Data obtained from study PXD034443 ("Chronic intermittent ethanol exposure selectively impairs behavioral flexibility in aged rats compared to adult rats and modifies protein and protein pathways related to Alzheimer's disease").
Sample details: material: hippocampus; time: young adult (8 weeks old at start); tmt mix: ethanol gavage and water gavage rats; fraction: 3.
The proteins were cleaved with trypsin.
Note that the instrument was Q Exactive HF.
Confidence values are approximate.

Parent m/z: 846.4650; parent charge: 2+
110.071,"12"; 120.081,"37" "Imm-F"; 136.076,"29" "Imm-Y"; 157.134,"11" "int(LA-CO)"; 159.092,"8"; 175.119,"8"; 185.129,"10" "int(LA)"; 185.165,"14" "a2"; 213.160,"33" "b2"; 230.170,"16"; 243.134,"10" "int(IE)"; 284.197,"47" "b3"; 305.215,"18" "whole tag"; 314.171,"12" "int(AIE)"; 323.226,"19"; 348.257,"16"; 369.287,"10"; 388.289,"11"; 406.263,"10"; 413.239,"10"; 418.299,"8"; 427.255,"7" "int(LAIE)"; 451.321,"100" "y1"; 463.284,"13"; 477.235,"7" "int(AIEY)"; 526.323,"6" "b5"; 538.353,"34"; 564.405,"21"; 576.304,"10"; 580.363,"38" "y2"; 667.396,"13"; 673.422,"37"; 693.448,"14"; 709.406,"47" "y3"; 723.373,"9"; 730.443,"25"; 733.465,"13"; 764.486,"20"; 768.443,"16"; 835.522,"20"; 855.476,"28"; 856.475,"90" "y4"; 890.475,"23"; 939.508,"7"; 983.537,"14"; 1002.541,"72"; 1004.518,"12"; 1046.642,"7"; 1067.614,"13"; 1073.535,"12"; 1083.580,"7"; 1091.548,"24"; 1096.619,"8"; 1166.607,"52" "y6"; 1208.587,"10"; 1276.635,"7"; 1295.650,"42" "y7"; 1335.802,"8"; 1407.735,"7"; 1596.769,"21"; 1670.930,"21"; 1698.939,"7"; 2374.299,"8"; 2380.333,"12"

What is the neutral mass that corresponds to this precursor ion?
From (m/z − 1.00728) × 2 we get 1690.915 Da.

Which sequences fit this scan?
VLAIEYFFEEK[+304.2071]
Estimated probability: 99%

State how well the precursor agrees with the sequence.
The calculated m/z is 846.4644, so the error is +0.7 ppm.